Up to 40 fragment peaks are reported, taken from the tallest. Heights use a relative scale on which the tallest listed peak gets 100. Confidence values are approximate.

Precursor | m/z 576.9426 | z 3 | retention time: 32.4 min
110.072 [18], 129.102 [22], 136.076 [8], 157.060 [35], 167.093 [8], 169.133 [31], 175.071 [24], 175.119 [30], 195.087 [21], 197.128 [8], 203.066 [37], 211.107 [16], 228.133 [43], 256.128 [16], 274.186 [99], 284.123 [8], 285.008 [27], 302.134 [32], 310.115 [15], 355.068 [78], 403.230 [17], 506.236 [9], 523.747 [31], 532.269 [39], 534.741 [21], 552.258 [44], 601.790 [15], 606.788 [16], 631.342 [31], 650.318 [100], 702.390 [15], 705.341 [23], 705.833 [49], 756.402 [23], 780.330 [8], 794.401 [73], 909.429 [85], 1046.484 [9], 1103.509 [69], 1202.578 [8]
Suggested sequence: SDVQPVGHDYVEEVR, 99%
Molecular formula: C74H113N21O27; Precursor mass error: -3.2 ppm; Matched intensity: 78%; Cleavages seen: 13 of 14; From protein: Zinc finger RNA-binding protein (ZFR, Q96KR1); Position in protein: 559-573; Species: Homo sapiens; Precursor neutral mass: 1727.806 Da
Annotation: 650.318 = y11^2, 274.186 = y2, 909.429 = y7, 794.401 = y6, 1103.509 = y9, 705.833 = y12-17^2, 552.258 = y9^2, 228.133 = int VQ, 532.269 = y4, 203.066 = b2, 302.134 = b3, 631.342 = y5, 523.747 = y8^2, 169.133 = int PV-28, 175.119 = y1, 175.071 = a2, 705.341 = y12-18^2, 195.087 = int GH, 110.072 = immonium H, 403.230 = y3, 601.790 = y10^2, 310.115 = int GHD, 1046.484 = y8, 506.236 = int PVGHD, 1202.578 = y10, 284.123 = b3-18, 136.076 = immonium Y, 167.093 = int GH-28, 197.128 = int PV

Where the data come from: In terms of species, the sample is from Homo sapiens. Note that fragmentation was by HCD.